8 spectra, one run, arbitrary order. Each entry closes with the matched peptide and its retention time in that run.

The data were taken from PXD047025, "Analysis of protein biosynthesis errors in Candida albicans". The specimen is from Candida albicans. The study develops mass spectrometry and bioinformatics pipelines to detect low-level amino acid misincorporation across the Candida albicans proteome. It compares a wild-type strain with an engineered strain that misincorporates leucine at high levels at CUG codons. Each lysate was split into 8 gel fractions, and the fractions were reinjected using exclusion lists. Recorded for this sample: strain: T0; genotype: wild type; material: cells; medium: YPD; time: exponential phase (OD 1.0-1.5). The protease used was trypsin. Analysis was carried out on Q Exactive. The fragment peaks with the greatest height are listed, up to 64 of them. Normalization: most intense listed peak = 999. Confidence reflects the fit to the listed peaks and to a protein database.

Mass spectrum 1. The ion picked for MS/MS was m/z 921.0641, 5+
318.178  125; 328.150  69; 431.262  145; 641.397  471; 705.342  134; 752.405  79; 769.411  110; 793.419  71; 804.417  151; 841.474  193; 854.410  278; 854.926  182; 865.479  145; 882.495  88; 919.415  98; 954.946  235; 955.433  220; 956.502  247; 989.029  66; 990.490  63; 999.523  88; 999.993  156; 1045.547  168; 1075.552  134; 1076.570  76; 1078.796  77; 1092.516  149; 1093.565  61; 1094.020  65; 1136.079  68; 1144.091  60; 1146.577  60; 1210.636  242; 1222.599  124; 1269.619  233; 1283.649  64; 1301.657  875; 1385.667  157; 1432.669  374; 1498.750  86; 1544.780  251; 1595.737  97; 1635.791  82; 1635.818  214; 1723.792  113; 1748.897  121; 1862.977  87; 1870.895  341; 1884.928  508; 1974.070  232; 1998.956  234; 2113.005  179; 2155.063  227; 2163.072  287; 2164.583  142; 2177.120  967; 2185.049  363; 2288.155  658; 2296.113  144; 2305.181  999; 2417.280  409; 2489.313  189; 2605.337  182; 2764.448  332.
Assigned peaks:
  318.178 y3
  431.262 y4
  641.397 y6
  841.474 y8
  956.502 y9
  1093.565 y10
  1222.599 y11
  1385.667 y12
  1498.750 y13
  1635.818 y14
  1748.897 y15
  1045.547 y18^2
  2177.120 y19
  2305.181 y20
  2489.313 y22
  1544.780 b13
  854.410 b14^2
  1870.895 b15
  1998.956 b16
  999.993 b16^2
  2113.005 b17
  1092.516 b18^2
  1075.552 y10-18
  2288.155 y20-17
  1144.091 y20-18^2
  2155.063 y37-17^2
  328.150 internal-PTE
Proposed peptide: FKPTEISQDRVNEYYQNALQSDLLLHLYEHDAEPIIGNK
Assignment confidence: 0.99
Elution time: 77.4 minutes

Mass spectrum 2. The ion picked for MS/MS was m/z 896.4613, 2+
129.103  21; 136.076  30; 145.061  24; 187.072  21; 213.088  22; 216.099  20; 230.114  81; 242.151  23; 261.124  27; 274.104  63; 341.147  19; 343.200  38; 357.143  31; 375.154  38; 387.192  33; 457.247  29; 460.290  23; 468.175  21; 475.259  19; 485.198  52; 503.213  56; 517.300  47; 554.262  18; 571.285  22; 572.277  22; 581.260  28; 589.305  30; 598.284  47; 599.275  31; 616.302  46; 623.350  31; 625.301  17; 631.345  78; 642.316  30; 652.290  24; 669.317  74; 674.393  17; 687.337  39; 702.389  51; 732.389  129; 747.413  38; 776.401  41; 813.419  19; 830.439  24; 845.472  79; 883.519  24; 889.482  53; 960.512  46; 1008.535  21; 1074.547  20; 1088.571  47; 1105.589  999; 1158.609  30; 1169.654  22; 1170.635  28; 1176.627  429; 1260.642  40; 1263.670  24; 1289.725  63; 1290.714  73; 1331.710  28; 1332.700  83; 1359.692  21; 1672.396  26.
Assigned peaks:
  517.300 y4
  631.345 y5
  732.389 y6
  845.472 y7
  1008.535 y8
  1105.589 y9
  1176.627 y10
  1289.725 y11
  145.061 b2
  274.104 b3
  375.154 b4
  503.213 b5
  616.302 b6
  687.337 b7
  129.103 y1-18
  387.192 y3-17
  1088.571 y9-17
  1158.609 y10-18
  357.143 b4-18
  485.198 b5-18
  598.284 b6-18
  599.275 b6-17
  669.317 b7-18
  187.072 internal-GE
  216.099 internal-TN
  230.114 internal-TQ
  242.151 internal-QL
  261.124 internal-PY
  343.200 internal-TQL
  475.259 internal-PYLT
  136.076 imm. Y
Proposed peptide: SGETQLAPYLTNLQEK
Assignment confidence: 0.99
Elution time: 56.9 minutes

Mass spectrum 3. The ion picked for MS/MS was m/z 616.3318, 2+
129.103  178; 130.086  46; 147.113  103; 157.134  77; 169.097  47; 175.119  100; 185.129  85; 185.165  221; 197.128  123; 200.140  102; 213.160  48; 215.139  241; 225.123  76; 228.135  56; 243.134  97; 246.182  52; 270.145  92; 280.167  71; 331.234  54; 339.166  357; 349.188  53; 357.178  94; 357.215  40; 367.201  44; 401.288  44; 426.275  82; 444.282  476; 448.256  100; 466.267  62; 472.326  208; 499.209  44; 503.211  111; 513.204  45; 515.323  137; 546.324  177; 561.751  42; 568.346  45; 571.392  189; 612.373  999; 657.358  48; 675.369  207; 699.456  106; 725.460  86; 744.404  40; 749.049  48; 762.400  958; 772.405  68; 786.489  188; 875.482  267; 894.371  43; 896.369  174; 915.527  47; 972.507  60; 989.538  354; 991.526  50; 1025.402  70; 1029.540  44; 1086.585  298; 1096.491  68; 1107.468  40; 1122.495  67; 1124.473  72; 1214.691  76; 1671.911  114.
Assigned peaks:
  147.113 y1
  331.234 y3
  546.324 y5
  675.369 y6
  762.400 y7
  875.482 y8
  989.538 y9
  243.134 b2
  357.178 b3
  129.103 y1-18
  130.086 y1-17
  657.358 y6-18
  972.507 y9-17
  225.123 b2-18
  339.166 b3-18
  215.139 a2
Proposed peptide: ELNLSESQAIK
Assignment confidence: 0.99
Elution time: 35.7 minutes

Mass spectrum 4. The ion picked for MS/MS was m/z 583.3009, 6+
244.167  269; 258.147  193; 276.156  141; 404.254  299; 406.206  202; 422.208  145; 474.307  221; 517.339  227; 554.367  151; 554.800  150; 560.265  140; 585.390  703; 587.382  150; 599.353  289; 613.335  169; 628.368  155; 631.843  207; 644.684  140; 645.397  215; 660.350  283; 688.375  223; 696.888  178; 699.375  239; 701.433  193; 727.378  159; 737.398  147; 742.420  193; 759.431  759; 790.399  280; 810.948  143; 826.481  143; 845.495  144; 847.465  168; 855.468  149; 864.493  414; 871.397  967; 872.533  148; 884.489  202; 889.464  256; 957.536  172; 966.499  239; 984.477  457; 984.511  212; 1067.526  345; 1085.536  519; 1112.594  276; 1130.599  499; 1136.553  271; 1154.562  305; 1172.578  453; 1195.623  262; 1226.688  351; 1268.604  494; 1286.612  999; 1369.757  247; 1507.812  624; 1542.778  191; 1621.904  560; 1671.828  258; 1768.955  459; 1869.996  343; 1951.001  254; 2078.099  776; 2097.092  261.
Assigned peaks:
  276.156 y2
  404.254 y3
  517.339 y4
  645.397 y5
  759.431 y6
  872.533 y7
  1130.599 y9
  613.335 y15^3
  699.375 y17^3
  871.397 b7
  984.477 b8
  1085.536 b9
  1172.578 b10
  1286.612 b11
  258.147 y2-18
  628.368 y5-17
  742.420 y6-17
  1112.594 y9-18
  1226.688 y10-17
  2078.099 y17-18
  1067.526 b9-18
  1154.562 b10-18
  1268.604 b11-18
Proposed peptide: M[Oxidation]DKLTHEITSNIEEDHTKLIEEINQIKEK
Assignment confidence: 0.98
Elution time: 65.7 minutes

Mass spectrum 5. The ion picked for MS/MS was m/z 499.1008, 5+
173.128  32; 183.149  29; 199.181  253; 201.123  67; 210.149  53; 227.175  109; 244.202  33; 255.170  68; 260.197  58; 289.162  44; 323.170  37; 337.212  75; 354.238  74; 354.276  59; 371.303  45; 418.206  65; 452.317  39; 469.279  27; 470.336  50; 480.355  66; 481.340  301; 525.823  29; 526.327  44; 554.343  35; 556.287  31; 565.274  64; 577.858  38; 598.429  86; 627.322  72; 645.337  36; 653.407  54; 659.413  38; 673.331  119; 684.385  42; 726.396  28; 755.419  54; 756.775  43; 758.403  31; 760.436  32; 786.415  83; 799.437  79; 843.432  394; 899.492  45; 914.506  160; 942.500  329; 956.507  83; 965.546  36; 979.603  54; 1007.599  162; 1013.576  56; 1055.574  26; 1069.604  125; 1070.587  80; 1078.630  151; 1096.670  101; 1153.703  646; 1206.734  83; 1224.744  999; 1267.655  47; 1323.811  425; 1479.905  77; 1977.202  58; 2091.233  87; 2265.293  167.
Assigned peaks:
  260.197 y2
  470.336 y4
  598.429 y5
  1096.670 y10
  1153.703 y11
  1224.744 y12
  1323.811 y13
  1479.905 y15
  659.413 y20^3
  2091.233 y21
  2265.293 y23
  227.175 b2
  899.492 b9
  1069.604 b11
  755.419 b17^2
  1206.734 y12-18
  653.407 y13-18^2
  979.603 y20-18^2
  199.181 a2
  173.128 internal-IS-28
  201.123 internal-IS
Proposed peptide: IISSDARGVIGVVAGGGRIDKPLLK
Assignment confidence: 0.99
Elution time: 53.4 minutes

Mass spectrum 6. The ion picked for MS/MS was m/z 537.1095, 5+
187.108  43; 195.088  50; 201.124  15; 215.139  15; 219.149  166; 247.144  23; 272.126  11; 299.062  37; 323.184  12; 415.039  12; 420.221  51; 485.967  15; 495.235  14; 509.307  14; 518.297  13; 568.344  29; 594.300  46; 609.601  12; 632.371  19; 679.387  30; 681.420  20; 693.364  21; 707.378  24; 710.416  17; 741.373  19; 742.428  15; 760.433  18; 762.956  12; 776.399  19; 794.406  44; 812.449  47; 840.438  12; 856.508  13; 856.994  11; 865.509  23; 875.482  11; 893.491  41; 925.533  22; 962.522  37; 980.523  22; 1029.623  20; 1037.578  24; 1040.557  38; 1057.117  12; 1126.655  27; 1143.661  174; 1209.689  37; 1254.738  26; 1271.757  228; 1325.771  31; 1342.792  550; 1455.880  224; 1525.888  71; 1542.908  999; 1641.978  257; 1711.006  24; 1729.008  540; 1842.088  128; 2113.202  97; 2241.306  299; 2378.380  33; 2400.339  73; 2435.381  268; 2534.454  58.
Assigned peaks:
  420.221 y4
  632.371 y6
  760.433 y7
  1029.623 y9
  1143.661 y10
  1271.757 y11
  1342.792 y12
  1455.880 y13
  485.967 y13^3
  1542.908 y14
  1641.978 y15
  1729.008 y16
  1842.088 y17
  2113.202 y20
  1057.117 y20^2
  2241.306 y21
  2378.380 y22
  2435.381 y23
  2534.454 y24
  247.144 b2
  741.373 b7
  840.438 b8
  1040.557 b10
  742.428 y7-18
  1254.738 y11-17
  1325.771 y12-17
  1525.888 y14-17
  762.956 y14-18^2
  1711.006 y16-18
  1209.689 y23-17^2
  219.149 a2
  187.108 internal-SV
  195.088 internal-GH
  201.124 internal-LS
  272.126 internal-GDV
  323.184 internal-GHK
Proposed peptide: FVGHKGDVLSVSIAKNLRQIVSASR
Assignment confidence: 0.99
Elution time: 57.8 minutes

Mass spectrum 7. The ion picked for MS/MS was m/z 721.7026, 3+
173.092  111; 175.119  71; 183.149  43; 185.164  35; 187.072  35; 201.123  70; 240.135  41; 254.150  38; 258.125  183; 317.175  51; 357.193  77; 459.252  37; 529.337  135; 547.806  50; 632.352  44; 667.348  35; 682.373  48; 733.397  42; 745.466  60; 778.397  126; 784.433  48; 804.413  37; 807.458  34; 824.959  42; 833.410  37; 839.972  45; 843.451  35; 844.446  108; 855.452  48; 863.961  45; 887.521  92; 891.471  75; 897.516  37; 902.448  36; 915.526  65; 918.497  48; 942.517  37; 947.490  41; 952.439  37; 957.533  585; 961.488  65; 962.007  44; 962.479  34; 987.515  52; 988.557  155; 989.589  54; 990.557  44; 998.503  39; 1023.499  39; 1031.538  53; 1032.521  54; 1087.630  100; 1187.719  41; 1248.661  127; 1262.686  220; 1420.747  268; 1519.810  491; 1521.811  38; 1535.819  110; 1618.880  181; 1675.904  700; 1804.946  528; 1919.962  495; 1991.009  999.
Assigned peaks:
  175.119 y1
  1420.747 y12
  1519.810 y13
  1618.880 y14
  1675.904 y15
  1804.946 y16
  1919.962 y17
  1991.009 y18
  1031.538 y19^2
  173.092 b2
  187.072 internal-AD
Proposed peptide: TAADEGVVSFWRGNTANVIR
Assignment confidence: 0.99
Looks chimeric with: WAVVTSGTLPLATK [z=2] - b2 258.125, b3 357.193, y5 529.337, y9 887.521, y11 1087.630
Elution time: 60.0 minutes

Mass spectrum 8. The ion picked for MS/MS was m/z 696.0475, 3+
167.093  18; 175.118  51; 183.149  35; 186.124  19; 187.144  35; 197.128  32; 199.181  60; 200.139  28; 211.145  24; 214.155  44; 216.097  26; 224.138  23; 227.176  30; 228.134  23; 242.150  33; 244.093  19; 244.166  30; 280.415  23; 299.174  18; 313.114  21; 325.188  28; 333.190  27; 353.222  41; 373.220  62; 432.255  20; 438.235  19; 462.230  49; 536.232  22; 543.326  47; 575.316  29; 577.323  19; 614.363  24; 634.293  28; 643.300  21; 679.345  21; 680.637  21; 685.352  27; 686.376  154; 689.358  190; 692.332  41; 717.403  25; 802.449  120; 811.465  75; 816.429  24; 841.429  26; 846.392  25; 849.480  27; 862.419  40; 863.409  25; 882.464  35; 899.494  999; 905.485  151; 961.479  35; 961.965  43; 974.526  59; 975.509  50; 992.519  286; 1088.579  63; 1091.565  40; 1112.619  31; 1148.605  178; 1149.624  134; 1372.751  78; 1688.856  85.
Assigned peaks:
  175.118 y1
  333.190 y3
  462.230 y4
  575.316 y5
  689.358 y6
  802.449 y7
  899.494 y8
  1112.619 y10
  227.176 b2
  811.465 b8
  974.526 b9
  1088.579 b10
  882.464 y8-17
  199.181 a2
  183.149 internal-PL-28
  186.124 internal-GK
  197.128 internal-VP
  200.139 internal-LN-28
  211.145 internal-PL
  216.097 internal-EN-28
  228.134 internal-LN
  244.093 internal-EN
  325.188 internal-PLN
Proposed peptide: ILGKGVENYNVPLNIEASR
Assignment confidence: 0.99
Looks chimeric with: QLGVSGSFAGLPTR [z=2] - b2 242.150, b3 299.174, y3 373.220, y5 543.326, y6 614.363, y9 905.485, y10 992.519, y12 1148.605
Elution time: 51.7 minutes